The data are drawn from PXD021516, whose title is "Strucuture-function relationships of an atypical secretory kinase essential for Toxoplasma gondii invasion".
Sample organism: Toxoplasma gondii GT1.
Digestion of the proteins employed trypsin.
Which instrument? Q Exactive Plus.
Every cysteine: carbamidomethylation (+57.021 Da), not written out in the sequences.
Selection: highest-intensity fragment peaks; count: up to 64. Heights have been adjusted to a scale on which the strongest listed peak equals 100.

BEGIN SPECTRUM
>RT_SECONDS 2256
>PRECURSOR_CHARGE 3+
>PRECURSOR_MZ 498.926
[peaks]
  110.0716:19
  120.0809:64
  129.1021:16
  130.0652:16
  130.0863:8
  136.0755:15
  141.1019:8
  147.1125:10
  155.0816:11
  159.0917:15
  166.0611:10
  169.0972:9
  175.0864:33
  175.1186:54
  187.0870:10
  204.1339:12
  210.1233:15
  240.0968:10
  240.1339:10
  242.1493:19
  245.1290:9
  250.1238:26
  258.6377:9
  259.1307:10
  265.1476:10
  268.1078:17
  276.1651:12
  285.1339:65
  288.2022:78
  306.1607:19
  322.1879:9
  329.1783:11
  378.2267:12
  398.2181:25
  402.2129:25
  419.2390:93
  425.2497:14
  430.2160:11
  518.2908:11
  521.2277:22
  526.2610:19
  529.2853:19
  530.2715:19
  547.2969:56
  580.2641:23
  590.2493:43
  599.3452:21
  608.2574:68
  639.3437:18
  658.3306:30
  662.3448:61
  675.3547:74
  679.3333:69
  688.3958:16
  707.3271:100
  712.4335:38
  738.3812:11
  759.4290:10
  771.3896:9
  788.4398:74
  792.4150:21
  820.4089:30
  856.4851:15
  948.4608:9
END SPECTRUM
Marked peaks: {"F immonium": 120.0809, "y1+": 175.1186, "y3++": 210.1233, "int LQ": 242.1493, "int PF": 245.1290, "y2+": 322.1879, "y3-NH3+": 402.2129, "y3+": 419.2390, "b4+": 521.2277, "y4-H2O+": 529.2853, "y4-NH3+": 530.2715, "y4+": 547.2969, "a5+": 580.2641, "b5-H2O+": 590.2493, "b5+": 608.2574, "y5-NH3+": 658.3306, "y5+": 675.3547, "a6+": 679.3333, "b6+": 707.3271, "y6+": 788.4398, "a7+": 792.4150, "b7+": 820.4089, "b8+": 948.4608}
Call: RFGCSVLQQPFR
Estimated probability: 99%
Modifications: only the fixed ones; Formula: C66H103N21O17S; Theoretical neutral mass: 1493.7562 Da; Bond coverage: 8 of 11; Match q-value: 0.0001; Protein match: Transmembrane protein (TGGT1_258870A, S7UYU8); Residues: 412-423; Protein's organism: Toxoplasma gondii; Measured neutral mass: 1493.756 Da; Stretches of unproven order: R1-C4